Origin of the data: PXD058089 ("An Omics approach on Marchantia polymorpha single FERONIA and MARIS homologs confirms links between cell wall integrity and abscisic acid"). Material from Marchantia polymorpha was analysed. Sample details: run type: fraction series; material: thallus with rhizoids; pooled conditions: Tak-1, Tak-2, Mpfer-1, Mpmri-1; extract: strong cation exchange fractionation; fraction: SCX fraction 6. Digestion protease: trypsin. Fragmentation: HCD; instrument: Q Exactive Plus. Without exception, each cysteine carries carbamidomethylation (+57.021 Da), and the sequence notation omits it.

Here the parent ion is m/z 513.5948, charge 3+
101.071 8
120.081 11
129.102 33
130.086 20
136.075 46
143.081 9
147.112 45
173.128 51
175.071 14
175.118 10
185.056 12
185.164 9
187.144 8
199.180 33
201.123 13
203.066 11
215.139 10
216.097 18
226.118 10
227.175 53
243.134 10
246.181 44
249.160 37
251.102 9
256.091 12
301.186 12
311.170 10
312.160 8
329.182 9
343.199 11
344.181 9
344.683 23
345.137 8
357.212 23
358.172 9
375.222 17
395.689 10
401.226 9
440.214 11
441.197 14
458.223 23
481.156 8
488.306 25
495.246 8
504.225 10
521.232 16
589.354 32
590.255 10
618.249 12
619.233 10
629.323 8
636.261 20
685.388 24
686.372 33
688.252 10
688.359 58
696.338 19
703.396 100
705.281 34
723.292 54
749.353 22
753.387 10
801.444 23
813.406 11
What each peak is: 129.10 y1-H2O; 130.09 y1-NH3; 136.08 imm Y; 147.11 y1; 173.13 SI-CO internal; 175.07 DS-CO internal; 185.06 DS-H2O internal; 187.14 TL-CO internal; 201.12 SI internal; 203.07 DS internal; 215.14 TL internal; 216.10 NT internal; 226.12 b2-NH3; 243.13 LE internal; 246.18 y2; 311.17 INT-H2O internal; 329.18 INT internal; 343.20 y6-H2O²⁺; 344.18 TLE internal; 357.21 y3-H2O; 358.17 b3; 375.22 y3; 458.22 NTLE internal; 481.16 DYDS internal; 488.31 y4; 521.23 b4; 589.35 y5; 618.25 b5-H2O; 619.23 b5-NH3; 636.26 b5; 685.39 y6-H2O; 686.37 y6-NH3; 703.40 y6; 705.28 b6-H2O; 723.29 b6
Plausible peptides:
  NKDYDSINTLEVK, 99%
Molecular formula: C66H107N17O25; Precursor error: +0.1 ppm; Bonds covered: 10 of 12; Protein: C2 domain-containing protein (AXG93_879s1070, A0A176WS12); Observed mass: 1537.763 Da; Residues the ladder does not order: N1-D3